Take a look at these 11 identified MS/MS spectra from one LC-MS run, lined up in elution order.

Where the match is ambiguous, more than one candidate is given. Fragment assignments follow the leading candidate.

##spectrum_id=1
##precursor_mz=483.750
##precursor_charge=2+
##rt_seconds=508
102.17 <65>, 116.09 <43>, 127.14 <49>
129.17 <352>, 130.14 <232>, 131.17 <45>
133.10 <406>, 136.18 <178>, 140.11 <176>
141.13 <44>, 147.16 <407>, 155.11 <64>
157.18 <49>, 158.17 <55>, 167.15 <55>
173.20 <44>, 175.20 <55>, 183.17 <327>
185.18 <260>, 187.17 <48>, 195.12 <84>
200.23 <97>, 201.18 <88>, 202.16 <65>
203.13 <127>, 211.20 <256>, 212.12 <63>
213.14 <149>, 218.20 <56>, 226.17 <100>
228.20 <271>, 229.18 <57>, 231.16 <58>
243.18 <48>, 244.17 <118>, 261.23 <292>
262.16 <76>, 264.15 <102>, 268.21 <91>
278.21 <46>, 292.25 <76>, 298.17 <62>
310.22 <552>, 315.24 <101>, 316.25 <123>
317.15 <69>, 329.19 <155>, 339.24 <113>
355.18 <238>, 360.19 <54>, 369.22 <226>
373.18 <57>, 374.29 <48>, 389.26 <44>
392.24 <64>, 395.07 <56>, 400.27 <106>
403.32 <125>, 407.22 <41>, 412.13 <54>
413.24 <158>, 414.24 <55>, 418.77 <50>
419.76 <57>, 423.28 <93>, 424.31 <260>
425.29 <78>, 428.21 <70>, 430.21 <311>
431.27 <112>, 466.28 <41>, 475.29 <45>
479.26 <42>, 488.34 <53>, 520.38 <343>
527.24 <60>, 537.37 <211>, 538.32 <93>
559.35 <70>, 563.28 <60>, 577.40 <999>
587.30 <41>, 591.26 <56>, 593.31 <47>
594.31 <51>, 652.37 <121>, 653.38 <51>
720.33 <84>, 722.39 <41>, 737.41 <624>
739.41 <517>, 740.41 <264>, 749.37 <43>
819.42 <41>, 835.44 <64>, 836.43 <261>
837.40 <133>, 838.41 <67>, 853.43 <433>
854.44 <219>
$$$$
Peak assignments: 129.17 y1-H2O, 136.18 Imm-Y, 147.16 y1, 200.23 a2, 211.20 b2-NH3, 228.20 b2, 243.18 y2-H2O, 244.17 y2-NH3, 261.23 y2, 298.17 b3-NH3, 315.24 b3, 407.22 y3-NH3, 412.13 b4-H2O, 413.24 b4-NH3, 414.24 b4-NH3 13C, 424.31 y3, 425.29 y3 13C, 430.21 b4, 431.27 b4 13C, 537.37 y4, 538.32 y4 13C, 652.37 y5, 653.38 y5 13C, 722.39 y6-NH3, 739.41 y6, 740.41 y6 13C, 835.44 y7-H2O, 836.43 y7-NH3, 837.40 y7-NH3 13C, 853.43 y7, 854.44 y7 13C
Rank 1: LNSDLYNK (prob. 99%)
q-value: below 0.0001 | From protein: GINS subunit domain-containing protein (Nmar_0241, A9A309) | Protein positions: 136-143 | Neutral mass: 965.485 Da

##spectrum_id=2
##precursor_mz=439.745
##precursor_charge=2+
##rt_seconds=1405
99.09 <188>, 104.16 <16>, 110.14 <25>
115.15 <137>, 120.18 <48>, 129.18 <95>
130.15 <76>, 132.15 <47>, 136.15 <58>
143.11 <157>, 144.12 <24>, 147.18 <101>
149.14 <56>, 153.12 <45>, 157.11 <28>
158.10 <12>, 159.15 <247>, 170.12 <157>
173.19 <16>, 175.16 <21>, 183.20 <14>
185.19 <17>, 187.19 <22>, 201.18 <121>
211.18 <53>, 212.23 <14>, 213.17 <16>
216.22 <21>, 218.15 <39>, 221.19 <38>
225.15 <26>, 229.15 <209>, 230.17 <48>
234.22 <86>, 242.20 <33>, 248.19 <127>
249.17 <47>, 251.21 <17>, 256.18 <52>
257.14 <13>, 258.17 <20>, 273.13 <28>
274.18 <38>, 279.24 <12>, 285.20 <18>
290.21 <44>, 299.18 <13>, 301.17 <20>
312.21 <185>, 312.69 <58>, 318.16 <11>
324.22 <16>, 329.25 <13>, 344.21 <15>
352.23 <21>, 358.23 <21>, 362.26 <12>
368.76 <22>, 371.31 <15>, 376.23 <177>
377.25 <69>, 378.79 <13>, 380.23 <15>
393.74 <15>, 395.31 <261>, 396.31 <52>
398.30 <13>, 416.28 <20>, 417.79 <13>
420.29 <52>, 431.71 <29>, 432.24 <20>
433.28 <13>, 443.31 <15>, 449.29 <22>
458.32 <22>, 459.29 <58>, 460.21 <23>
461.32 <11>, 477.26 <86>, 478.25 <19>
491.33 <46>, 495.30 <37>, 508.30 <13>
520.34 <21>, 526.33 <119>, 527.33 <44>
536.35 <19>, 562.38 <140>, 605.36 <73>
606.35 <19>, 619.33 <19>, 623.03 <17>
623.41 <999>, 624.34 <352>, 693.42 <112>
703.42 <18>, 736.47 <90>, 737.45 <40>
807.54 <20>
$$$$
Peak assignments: 115.15 a2, 120.18 Imm-F, 129.18 y1-H2O, 143.11 b2, 147.18 y1, 248.19 y2, 256.18 b3, 312.21 y5(2+), 368.76 y6(2+), 395.31 y3, 396.31 y3 13C, 526.33 y4, 527.33 y4 13C, 605.36 y5-H2O, 623.41 y5, 624.34 y5 13C, 736.47 y6, 737.45 y6 13C, 807.54 y7
Rank 1: AAIPMFTK (prob. 99%)
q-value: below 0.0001 | From protein: Short-chain dehydrogenase/reductase SDR (Nmar_0634, A9A3A1) | Protein positions: 161-168 | Neutral mass: 877.475 Da

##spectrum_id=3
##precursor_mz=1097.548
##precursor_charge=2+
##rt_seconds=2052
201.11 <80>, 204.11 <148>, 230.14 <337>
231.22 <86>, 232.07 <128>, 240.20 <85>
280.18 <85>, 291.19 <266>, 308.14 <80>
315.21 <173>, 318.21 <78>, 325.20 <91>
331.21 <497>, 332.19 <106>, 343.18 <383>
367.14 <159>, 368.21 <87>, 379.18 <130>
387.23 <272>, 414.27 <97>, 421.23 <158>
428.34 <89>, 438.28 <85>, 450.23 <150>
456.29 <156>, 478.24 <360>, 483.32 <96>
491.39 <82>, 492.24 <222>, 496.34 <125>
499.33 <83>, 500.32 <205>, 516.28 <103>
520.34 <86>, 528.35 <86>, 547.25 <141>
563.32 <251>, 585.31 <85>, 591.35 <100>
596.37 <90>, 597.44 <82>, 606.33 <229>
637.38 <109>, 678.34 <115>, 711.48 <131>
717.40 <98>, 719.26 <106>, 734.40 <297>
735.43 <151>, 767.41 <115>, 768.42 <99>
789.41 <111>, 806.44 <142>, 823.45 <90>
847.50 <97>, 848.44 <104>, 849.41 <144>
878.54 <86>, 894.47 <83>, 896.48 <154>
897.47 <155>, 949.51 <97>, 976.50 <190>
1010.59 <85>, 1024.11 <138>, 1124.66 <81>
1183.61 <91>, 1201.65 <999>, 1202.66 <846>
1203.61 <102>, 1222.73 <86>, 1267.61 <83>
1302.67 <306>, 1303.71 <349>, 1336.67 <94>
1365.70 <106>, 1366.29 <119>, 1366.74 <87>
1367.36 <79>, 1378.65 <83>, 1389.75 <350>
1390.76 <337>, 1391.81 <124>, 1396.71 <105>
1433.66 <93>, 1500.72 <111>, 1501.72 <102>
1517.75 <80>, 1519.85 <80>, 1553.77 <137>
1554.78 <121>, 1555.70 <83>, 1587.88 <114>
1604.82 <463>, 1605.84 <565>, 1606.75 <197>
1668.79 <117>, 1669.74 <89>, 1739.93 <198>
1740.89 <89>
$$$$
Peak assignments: 204.11 y2, 230.14 b3, 315.21 a4, 325.20 b4-H2O, 343.18 b4, 367.14 y3, 428.34 a5, 438.28 b5-H2O, 456.29 b5, 478.24 y4-H2O, 496.34 y4, 499.33 a6, 767.41 y7, 896.48 y8, 1378.65 y12-NH3, 1553.77 y14, 1554.78 y14 13C
Rank 1: TGAIIANGTEEQIEGLTEYGK (prob. 90%)
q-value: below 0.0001 | From protein: Polyprenyl synthetase (Nmar_0287, A9A3Z9) | Protein positions: 186-206 | Neutral mass: 2193.081 Da

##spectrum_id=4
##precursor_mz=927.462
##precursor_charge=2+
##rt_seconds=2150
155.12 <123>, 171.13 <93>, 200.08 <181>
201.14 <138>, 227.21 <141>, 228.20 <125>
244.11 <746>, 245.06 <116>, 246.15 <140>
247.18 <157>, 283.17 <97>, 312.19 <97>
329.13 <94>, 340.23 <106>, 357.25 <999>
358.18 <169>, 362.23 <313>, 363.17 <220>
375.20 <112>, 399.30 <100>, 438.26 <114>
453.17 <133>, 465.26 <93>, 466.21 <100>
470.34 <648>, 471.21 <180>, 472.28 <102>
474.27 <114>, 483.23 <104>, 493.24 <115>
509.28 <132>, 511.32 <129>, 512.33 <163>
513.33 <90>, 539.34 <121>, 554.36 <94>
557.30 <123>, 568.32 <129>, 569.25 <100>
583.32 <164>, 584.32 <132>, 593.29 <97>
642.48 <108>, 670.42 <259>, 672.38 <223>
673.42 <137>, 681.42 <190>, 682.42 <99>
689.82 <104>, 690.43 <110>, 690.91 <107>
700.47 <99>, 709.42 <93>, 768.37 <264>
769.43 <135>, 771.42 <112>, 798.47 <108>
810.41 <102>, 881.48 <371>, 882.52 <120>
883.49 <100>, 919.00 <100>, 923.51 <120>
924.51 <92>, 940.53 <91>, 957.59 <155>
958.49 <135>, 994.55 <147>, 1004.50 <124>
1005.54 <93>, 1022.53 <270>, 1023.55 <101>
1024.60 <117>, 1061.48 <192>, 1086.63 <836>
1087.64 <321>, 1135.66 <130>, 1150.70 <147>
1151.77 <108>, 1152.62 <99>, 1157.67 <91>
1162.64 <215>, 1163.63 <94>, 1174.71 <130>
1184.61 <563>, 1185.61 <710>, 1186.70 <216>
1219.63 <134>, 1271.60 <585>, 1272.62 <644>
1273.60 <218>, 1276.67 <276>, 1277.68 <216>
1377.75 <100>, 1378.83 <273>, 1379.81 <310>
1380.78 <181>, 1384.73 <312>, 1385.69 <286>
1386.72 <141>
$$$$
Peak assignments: 227.21 b2-NH3, 244.11 b2, 340.23 b3-NH3, 357.25 b3, 358.18 b3 13C, 438.26 y3, 470.34 b4, 471.21 b4 13C, 509.28 y4, 583.32 b5, 642.48 a6, 670.42 b6, 672.38 y5, 771.42 y6, 923.51 b9-H2O, 994.55 b10-H2O, 1184.61 y11, 1271.60 y12, 1384.73 y13, 1385.69 y13 13C
Rank 1: DQLLISPSSAAVYAC[Carbamidomethyl]MK (prob. 99%)
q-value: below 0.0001 | From protein: Pyridoxal-5'-phosphate-dependent protein beta subunit (Nmar_0670, A9A477) | Protein positions: 263-279 | Neutral mass: 1852.909 Da

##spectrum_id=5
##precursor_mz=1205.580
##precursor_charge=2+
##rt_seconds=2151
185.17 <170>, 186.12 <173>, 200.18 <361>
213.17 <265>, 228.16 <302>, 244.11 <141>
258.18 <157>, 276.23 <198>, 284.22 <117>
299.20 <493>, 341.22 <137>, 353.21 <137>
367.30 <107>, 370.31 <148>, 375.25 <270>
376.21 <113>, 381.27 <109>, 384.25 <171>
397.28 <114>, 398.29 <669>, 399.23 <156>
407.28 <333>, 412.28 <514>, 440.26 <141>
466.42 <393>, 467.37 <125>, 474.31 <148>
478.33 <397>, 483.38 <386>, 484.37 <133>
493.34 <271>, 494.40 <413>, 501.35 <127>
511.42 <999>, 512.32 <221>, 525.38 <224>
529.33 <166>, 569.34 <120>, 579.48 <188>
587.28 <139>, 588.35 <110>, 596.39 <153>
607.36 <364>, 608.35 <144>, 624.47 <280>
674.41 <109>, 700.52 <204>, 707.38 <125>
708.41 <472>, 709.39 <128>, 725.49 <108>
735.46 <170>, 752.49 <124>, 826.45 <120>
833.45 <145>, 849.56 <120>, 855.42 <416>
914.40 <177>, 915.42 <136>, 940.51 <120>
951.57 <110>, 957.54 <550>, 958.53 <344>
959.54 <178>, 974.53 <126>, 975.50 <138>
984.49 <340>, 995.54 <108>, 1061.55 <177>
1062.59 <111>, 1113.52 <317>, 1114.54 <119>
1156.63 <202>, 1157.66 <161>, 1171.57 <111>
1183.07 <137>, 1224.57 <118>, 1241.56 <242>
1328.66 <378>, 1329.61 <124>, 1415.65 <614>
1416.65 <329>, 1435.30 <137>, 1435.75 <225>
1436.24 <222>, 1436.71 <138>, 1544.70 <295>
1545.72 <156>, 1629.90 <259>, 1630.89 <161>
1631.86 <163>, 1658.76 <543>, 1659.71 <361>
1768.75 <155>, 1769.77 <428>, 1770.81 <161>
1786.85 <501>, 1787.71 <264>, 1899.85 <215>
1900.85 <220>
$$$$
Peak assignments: 185.17 a2, 213.17 b2, 258.18 y2-H2O, 276.23 y2, 284.22 b3, 370.31 a4, 381.27 b4-NH3, 398.29 b4, 399.23 b4 13C, 407.28 y3, 478.33 y4, 483.38 a5, 493.34 b5-H2O, 494.40 b5-NH3, 511.42 b5, 512.32 b5 13C, 596.39 a6, 607.36 y5, 608.35 y5 13C, 624.47 b6, 708.41 y6, 709.39 y6 13C, 735.46 b7-NH3, 752.49 b7, 849.56 b8-NH3, 855.42 y7, 984.49 y8, 995.54 b9, 1113.52 y9, 1114.54 y9 13C, 1224.57 y10-NH3, 1241.56 y10, 1328.66 y11, 1329.61 y11 13C, 1415.65 y12, 1416.65 y12 13C, 1544.70 y13, 1545.72 y13 13C, 1658.76 y14, 1659.71 y14 13C, 1769.77 y15-NH3, 1770.81 y15-NH3 13C, 1786.85 y15, 1787.71 y15 13C, 1899.85 y16, 1900.85 y16 13C
Rank 1: VLANLIQNESSQEEFTEAMEK (prob. 99%)
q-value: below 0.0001 | From protein: Chemotaxis methyl-accepting receptor HlyB-like 4HB MCP domain-containing protein (Nmar_1414, A9A3P8) | Protein positions: 125-145 | Neutral mass: 2409.145 Da

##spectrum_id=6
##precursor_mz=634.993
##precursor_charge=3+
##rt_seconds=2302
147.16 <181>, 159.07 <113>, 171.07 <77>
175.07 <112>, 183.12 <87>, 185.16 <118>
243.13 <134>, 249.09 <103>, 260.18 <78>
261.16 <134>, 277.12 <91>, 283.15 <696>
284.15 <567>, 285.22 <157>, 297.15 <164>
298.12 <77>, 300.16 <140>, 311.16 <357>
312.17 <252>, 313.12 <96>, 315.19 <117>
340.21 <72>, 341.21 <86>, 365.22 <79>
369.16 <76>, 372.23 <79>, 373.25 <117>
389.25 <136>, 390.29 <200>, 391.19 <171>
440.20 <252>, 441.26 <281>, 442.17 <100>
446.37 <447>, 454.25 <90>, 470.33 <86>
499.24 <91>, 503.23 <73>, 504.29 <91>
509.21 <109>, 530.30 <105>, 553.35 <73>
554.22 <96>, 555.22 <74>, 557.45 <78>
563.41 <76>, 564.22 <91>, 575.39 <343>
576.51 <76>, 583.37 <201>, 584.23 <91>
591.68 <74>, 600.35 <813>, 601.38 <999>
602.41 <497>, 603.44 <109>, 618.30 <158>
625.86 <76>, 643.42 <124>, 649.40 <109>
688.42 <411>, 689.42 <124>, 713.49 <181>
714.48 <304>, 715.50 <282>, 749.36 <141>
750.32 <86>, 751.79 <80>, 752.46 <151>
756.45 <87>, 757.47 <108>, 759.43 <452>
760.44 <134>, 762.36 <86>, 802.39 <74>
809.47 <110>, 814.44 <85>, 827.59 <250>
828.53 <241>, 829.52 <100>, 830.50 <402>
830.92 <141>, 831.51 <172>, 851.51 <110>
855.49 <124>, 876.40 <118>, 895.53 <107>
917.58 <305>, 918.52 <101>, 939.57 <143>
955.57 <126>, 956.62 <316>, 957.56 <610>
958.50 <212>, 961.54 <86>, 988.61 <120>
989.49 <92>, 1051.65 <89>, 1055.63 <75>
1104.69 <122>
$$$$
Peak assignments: 175.07 y1, 297.15 b3-H2O, 315.19 b3, 372.23 y3-NH3, 389.25 y3, 446.37 y4, 499.24 b5-H2O, 557.45 y5-H2O, 575.39 y5, 576.51 y5 13C, 600.35 b6-H2O, 618.30 b6, 643.42 y13(2+), 688.42 y6, 689.42 y6 13C, 759.43 y7, 760.44 y7 13C, 802.39 b8, 814.44 b17(2+), 830.50 y8, 917.58 y9, 918.52 y9 13C, 988.61 y10, 989.49 y10 13C, 1055.63 b11-H2O
Rank 1: EGQMATPSLASAALEGITR (prob. 99%)
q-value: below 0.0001 | From protein: Branched-chain-amino-acid aminotransferase (ilvE, A9A316) | Protein positions: 202-220 | Neutral mass: 1901.957 Da

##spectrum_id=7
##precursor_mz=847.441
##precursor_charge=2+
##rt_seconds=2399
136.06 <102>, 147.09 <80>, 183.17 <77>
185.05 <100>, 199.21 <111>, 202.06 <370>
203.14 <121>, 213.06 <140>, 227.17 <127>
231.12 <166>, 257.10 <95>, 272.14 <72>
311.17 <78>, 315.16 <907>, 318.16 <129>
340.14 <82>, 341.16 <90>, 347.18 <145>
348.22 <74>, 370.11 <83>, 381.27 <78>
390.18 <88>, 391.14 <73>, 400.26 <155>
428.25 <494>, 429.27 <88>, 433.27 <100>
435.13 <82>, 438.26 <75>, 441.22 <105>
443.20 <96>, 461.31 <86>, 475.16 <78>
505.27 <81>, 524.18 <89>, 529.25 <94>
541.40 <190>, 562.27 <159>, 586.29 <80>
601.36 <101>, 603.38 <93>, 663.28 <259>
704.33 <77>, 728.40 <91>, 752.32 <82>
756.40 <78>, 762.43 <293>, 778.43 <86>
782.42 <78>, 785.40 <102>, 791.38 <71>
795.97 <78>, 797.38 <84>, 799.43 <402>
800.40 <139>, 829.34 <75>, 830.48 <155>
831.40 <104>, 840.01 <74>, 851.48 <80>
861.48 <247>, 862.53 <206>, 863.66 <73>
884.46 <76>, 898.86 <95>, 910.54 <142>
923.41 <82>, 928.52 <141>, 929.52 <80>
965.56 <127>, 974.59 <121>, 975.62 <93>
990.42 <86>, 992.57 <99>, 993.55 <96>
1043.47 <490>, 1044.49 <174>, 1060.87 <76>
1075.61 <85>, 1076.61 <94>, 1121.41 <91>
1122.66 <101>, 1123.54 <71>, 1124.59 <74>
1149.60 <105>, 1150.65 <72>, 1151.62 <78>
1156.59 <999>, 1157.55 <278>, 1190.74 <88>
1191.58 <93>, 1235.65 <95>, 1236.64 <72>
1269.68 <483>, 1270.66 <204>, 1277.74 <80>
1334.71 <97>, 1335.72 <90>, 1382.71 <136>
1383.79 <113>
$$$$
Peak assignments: 136.06 Imm-Y, 147.09 y1, 347.18 b3, 443.20 b4-NH3, 829.34 y7, 992.57 y8, 1121.41 y9, 1190.74 b10
Rank 1: FAQILEYPDLDIEK (prob. 90%)
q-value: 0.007 | From protein: Protein SirB1 N-terminal domain-containing protein (Nmar_1368, A9A2M5) | Protein positions: 30-43 | Neutral mass: 1692.867 Da

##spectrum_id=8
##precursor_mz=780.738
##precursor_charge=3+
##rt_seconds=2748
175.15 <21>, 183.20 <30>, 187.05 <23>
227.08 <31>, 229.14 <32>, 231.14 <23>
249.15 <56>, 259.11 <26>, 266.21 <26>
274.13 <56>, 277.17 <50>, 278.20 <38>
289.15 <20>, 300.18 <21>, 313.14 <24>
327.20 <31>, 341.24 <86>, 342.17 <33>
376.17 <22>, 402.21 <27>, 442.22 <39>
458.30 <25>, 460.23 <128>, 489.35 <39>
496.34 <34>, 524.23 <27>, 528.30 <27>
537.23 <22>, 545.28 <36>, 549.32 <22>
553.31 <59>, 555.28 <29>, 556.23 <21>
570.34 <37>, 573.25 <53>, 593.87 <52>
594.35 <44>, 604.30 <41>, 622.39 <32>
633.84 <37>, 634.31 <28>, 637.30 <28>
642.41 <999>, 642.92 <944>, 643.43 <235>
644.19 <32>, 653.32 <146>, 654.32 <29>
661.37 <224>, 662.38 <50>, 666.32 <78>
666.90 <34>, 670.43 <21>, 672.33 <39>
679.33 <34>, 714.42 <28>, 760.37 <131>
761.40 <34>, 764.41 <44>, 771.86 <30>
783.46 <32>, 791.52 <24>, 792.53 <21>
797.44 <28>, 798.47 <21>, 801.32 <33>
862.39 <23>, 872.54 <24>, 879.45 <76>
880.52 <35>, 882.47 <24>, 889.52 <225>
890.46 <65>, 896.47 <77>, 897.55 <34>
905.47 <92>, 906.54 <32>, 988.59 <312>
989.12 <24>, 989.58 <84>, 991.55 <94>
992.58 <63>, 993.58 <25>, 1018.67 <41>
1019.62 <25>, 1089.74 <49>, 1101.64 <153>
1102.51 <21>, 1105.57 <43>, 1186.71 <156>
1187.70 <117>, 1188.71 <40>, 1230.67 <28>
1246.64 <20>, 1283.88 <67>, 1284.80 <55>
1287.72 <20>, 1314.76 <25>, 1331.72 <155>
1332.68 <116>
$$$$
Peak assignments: 229.14 b2, 570.34 b5, 653.32 y5, 654.32 y5 13C, 797.44 b7, 896.47 b8, 897.55 b8 13C, 991.55 y8, 1105.57 y9, 1331.72 y11, 1332.68 y11 13C
Rank 1: LDNNLINVIPENPLQPYDMK (prob. 90%)
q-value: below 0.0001 | From protein: Carboxyl transferase (Nmar_0272, A9A340) | Protein positions: 266-285 | Neutral mass: 2339.192 Da

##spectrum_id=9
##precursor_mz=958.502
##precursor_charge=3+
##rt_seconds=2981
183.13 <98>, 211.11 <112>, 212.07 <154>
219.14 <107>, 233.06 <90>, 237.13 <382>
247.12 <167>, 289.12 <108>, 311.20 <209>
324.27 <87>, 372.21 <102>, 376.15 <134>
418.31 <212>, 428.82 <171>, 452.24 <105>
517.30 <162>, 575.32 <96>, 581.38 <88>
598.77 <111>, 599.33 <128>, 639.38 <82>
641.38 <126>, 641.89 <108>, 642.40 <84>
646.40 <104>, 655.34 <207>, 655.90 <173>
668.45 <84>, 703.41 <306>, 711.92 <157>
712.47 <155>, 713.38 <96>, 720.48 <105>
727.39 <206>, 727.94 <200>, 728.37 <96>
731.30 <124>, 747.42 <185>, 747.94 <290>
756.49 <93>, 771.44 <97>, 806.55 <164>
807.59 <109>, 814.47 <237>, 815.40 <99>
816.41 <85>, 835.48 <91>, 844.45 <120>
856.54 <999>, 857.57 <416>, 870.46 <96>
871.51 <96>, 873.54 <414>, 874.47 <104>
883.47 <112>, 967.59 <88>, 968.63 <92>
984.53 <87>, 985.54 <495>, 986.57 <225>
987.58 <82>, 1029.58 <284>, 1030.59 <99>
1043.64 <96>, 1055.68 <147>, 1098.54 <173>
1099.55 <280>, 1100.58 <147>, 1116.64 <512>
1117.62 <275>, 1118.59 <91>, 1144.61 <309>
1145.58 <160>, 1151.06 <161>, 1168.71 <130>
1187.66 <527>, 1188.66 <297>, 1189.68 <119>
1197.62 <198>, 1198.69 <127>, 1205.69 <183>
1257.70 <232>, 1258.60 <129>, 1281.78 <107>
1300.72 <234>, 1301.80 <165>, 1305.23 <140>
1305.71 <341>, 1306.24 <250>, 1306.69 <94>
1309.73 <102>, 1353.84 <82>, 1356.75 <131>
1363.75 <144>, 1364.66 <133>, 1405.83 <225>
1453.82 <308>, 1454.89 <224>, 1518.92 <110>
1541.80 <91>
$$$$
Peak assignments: 237.13 a2, 247.12 b2-H2O, 418.31 y4, 517.30 y5, 575.32 b5, 646.40 y6, 856.54 y8, 857.57 y8 13C, 870.46 b16-H2O(2+) or y24(3+), 967.59 y9-H2O, 985.54 y9, 986.57 y9 13C, 1099.55 y10-NH3, 1100.58 y10-NH3 13C, 1116.64 y10, 1117.62 y10 13C, 1187.66 y11, 1188.66 y11 13C, 1300.72 y12, 1301.80 y12 13C, 1305.23 y24(2+), 1363.75 b12, 1364.66 b12 13C
Rank 1: TYPNVSSLKEDEPLLAMEPIEVAISK (prob. 90%)
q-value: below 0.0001 | From protein: UDP-glucose/GDP-mannose dehydrogenase (Nmar_0094, A9A133) | Protein positions: 49-74 | Neutral mass: 2872.484 Da

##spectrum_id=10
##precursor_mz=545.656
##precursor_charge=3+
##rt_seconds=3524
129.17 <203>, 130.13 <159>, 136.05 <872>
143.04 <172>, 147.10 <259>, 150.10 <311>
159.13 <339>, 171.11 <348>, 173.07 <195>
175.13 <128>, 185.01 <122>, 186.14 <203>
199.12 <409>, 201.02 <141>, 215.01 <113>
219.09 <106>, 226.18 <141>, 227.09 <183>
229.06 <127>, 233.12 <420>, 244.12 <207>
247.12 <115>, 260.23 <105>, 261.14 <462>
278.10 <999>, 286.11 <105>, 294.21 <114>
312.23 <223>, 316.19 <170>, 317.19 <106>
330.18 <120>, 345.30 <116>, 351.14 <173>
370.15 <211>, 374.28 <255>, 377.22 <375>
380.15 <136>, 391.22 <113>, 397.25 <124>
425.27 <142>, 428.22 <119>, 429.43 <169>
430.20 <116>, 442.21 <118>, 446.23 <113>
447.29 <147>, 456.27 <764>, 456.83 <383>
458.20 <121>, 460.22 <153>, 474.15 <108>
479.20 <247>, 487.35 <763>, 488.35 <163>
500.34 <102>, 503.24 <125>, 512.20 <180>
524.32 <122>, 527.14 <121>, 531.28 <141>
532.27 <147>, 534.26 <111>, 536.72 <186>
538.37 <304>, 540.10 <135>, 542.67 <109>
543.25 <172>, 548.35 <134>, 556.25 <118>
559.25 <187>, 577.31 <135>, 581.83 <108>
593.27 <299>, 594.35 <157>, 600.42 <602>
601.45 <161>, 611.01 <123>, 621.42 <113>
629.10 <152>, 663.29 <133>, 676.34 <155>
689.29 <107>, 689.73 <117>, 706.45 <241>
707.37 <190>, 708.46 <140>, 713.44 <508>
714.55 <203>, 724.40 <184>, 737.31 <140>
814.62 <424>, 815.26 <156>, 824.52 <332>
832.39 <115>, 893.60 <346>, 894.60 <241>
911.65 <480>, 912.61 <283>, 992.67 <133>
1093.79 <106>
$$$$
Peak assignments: 136.05 Imm-Y, 147.10 y1, 244.12 y2-NH3 or y4(2+), 261.14 y2, 278.10 b2, 374.28 y3, 377.22 b3, 456.27 y8(2+), 487.35 y4, 488.35 y4 13C, 524.32 b4, 593.27 b5-H2O, 594.35 b5-H2O 13C, 600.42 y5, 601.45 y5 13C, 713.44 y6, 714.55 y6 13C, 724.40 b6, 814.62 y7, 911.65 y8, 912.61 y8 13C
Rank 1: YNVFSIPTLILLNK (prob. 99%)
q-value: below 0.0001 | From protein: Thioredoxin (Nmar_0210, A9A2X8) | Protein positions: 70-83 | Neutral mass: 1633.946 Da

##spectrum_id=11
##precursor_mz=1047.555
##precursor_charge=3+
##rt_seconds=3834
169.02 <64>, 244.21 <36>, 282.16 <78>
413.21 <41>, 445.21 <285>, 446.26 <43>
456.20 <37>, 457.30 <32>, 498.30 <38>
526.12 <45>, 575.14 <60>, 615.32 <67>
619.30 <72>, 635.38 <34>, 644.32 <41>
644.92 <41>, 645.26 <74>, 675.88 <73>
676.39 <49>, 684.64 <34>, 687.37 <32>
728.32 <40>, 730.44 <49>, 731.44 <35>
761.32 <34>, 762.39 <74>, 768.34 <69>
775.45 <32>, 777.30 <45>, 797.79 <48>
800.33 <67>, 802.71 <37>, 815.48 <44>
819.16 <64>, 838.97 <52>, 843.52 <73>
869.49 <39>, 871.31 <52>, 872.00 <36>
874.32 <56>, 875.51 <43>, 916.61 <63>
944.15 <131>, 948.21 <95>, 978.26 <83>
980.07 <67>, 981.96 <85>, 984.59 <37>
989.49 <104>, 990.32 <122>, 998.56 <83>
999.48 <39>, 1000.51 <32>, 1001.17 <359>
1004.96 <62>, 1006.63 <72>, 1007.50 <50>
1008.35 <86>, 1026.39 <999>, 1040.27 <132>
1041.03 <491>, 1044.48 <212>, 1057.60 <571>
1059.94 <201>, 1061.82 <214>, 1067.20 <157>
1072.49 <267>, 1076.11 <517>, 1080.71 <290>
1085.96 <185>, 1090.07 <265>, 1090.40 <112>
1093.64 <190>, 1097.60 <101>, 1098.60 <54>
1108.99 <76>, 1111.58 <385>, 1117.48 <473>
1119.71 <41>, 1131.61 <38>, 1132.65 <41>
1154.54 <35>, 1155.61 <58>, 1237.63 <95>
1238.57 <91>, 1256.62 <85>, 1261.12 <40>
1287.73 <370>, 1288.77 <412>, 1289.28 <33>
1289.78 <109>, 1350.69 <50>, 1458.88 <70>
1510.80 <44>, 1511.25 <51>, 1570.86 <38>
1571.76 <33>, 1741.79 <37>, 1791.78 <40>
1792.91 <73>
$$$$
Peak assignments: 244.21 y2-NH3, 445.21 y4, 446.26 y4 13C, 615.32 y6, 762.39 y7, 843.52 y16(2+), 869.49 b8, 989.49 y9-NH3, 998.56 b9, 999.48 b9 13C, 1006.63 y9, 1007.50 y9 13C, 1072.49 y21(2+), 1097.60 b10, 1098.60 b10 13C, 1119.71 y10, 1154.54 b11, 1237.63 b12-H2O, 1238.57 b12-H2O 13C, 1287.73 y12, 1350.69 b13-H2O
Rank 1: LPLDDVTDEVGTISDLGIPAIMLFGIPSNK (prob. 90%)
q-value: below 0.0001 | From protein: Delta-aminolevulinic acid dehydratase (Nmar_0509, A9A1Z2) | Protein positions: 56-85 | Neutral mass: 3139.643 Da

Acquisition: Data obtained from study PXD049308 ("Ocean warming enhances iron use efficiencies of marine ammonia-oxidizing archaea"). The sample originates from Nitrosopumilus maritimus SCM1. Recorded for this sample: strain: SCM1; material: whole cells; medium: trace metal clean medium with 1 mM ammonia. The proteins were cleaved with trypsin. Mass spectrometer: Orbitrap Fusion. MS2 resolution: low (0.5 m/z tolerance).